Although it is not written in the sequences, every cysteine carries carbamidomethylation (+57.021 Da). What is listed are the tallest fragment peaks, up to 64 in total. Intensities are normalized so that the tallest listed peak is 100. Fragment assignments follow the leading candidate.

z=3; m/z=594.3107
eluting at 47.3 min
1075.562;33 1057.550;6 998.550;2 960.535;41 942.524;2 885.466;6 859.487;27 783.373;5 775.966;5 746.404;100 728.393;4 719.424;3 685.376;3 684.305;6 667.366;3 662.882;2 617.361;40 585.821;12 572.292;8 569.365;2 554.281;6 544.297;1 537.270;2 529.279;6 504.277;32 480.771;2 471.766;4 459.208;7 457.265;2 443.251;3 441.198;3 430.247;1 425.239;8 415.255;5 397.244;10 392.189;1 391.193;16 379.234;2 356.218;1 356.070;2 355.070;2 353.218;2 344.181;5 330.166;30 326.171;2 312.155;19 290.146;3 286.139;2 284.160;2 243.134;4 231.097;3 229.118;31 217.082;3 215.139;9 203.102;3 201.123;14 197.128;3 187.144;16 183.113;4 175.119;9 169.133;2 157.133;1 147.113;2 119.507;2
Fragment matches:
y1	147.113
y6++	392.189
y4	537.270
b5	569.365
y5	684.305
y6	783.373
b8	885.466
b9	998.550
Top candidate: KLDVLSNDLVM[+15.9949]NM[+31.9898]LK
Match probability: 0.35
Neutral mass: 1779.910 Da

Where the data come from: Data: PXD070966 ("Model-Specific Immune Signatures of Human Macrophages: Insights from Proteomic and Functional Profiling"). Sample species: Homo sapiens. Conditions of this sample: material: PBMC-derived macrophages; treatment: IFN-gamma; dose: 10 ng/mL; time: 48 h; medium: RPMI-1640 with 5% human serum and M-CSF. Protease: trypsin. Recorded with HCD fragmentation (instrument: Orbitrap Exploris 480).